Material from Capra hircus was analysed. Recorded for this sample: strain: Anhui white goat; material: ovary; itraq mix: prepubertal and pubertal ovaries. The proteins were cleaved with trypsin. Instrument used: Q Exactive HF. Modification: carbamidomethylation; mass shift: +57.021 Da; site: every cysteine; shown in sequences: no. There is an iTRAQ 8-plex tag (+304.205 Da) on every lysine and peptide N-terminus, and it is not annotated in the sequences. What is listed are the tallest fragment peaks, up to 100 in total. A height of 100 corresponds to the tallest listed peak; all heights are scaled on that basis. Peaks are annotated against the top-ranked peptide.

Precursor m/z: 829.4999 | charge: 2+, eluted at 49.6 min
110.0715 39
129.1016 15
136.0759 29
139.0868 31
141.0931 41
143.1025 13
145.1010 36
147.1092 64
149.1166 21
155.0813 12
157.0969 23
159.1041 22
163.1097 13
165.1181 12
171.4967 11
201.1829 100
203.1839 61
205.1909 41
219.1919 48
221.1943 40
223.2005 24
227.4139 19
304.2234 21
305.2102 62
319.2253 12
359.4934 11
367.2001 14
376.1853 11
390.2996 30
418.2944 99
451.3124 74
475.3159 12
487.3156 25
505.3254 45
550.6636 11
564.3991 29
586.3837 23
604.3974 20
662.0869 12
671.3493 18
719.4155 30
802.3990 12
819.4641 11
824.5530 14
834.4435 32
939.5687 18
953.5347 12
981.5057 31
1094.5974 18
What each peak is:
  451.3124 y1 +K
  564.3991 y2 +I
  824.5530 y4 +FI
  939.5687 y5 +D
  418.2944 b1 +I
  505.3254 b2 +S
  604.3974 b3 +V
  719.4155 b4 +N(deam)
  834.4435 b5 +D
  981.5057 b6 +F
  1094.5974 b7 +I
  487.3156 b2-H2O
  586.3837 b3-H2O
  390.2996 a1
  376.1853 int DFI
  305.2102 whole tag
Sequence: ISVN(deam)DFIIK, 95%
Formula: C63[13C]14H128N16[15N]2O21; Theoretical neutral mass: 1656.9912 Da; Mass error: -3.6 ppm; Share of listed intensity explained: 39%; Bonds covered: 8 of 8; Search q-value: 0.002; Neutral mass: 1656.985 Da